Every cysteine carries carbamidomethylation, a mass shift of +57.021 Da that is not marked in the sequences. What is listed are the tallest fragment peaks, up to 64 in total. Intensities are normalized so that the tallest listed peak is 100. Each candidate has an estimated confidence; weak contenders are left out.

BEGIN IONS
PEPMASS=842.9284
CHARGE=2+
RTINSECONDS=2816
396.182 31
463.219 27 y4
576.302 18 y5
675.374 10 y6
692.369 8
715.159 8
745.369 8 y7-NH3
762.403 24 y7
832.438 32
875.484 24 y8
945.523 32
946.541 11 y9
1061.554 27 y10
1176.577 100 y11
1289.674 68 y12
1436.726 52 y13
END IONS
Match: TFFLDDALSVLNSDK (prob. 0.99)
Formula: C76H117N17O26 | Calculated monoisotopic mass: 1683.8356 Da | Cleavages seen: 10 of 14

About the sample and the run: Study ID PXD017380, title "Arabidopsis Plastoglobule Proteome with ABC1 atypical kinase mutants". The biological material was derived from Arabidopsis thaliana. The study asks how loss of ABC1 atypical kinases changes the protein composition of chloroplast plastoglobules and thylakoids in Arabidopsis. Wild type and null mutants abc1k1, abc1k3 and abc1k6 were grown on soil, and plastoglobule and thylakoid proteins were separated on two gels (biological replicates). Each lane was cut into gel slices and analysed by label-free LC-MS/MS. Experimental condition: strain: Col-0; time: 2.5 weeks growth; medium: soil, 16 hour photoperiod. Proteins were subjected to digestion with trypsin. Recorded on Q Exactive.